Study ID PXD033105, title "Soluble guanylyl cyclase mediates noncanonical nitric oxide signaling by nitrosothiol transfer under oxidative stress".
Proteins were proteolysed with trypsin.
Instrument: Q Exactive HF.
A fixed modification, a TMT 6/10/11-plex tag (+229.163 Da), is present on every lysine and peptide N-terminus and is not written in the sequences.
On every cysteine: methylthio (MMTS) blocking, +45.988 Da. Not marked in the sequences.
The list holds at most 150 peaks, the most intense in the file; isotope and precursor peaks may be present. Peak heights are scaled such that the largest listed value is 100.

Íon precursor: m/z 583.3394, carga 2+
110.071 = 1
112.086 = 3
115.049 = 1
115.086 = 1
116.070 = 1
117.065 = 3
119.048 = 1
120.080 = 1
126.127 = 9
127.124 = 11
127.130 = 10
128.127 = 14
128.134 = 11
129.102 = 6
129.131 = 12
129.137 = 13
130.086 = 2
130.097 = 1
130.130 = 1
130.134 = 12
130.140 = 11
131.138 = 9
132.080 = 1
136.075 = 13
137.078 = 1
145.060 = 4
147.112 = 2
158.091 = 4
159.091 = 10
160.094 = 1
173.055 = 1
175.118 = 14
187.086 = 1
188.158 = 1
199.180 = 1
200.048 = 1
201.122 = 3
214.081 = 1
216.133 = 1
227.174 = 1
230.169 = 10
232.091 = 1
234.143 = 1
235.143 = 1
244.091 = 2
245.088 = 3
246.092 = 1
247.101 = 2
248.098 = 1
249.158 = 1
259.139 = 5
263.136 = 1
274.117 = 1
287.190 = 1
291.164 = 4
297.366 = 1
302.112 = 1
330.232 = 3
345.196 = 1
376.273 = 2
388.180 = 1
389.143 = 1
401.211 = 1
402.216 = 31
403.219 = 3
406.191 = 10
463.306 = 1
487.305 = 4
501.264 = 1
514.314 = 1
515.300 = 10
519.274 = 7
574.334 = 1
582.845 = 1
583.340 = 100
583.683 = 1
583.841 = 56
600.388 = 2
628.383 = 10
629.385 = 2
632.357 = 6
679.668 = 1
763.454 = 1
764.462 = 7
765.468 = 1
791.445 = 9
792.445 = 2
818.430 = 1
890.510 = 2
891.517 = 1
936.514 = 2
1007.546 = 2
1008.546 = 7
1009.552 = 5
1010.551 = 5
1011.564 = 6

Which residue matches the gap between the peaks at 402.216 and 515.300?
The observed gap, 113.084, agrees with the residue mass of leucine or isoleucine (L/I), 113.084.

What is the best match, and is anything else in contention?
GDIIYVTR
P(correct): 0.99
Other candidates: n/a

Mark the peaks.
112.086,imm(R-17)
126.127,reporter ion
127.124,reporter ion
127.130,reporter ion
128.127,reporter ion
128.134,reporter ion
129.131,reporter ion
129.137,reporter ion
130.130,reporter ion
130.134,reporter ion
130.140,reporter ion
131.138,reporter ion
136.075,imm(Y)
137.078,imm(Y) isotope
158.091,y1-17
175.118,y1
199.180,int II-28
201.122,int VT
227.174,int II
230.169,intact tag
235.143,int YV-28
259.139,y2-17
263.136,int YV
287.190,b1
402.216,b2
403.219,b2 isotope
487.305,a3
515.300,b3
574.334,parent-18^2+
583.340,parent^2+
583.841,parent^2+ isotope
600.388,a4
628.383,b4
629.385,b4 isotope
763.454,a5
764.462,y6
765.468,y6 isotope
791.445,b5
792.445,b5 isotope
890.510,b6
891.517,b6 isotope

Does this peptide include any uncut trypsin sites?
Count: 0.

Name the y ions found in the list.
y1 and y6.

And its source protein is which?
Rho guanine nucleotide exchange factor 6 (Arhgef6, Q8K4I3, Mus musculus), residues 183 to 190 (shared; other genes: 2).